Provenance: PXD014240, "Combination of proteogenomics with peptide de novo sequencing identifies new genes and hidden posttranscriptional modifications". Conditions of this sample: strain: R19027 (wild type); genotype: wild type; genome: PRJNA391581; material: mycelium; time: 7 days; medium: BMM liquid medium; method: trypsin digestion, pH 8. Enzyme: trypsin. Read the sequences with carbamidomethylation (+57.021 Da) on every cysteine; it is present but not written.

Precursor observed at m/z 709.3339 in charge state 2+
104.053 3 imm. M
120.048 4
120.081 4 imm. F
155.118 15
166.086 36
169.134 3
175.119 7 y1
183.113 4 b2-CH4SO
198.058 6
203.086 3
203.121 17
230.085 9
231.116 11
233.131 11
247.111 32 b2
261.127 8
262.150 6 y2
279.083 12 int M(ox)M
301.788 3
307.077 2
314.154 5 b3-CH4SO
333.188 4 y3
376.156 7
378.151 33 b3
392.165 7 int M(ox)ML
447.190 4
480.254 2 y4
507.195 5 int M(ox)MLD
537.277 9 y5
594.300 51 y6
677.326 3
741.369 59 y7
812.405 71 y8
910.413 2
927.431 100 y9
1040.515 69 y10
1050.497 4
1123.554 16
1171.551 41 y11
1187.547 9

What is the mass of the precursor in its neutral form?
The value is 1416.653 Da, the product of (m/z − 1.00728) and 2.

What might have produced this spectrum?
VM(ox)MLDAFGGFASR (confident)

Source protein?
ABM domain-containing protein (SMACR_08212, A0A8S8ZF44), residues 93 to 105.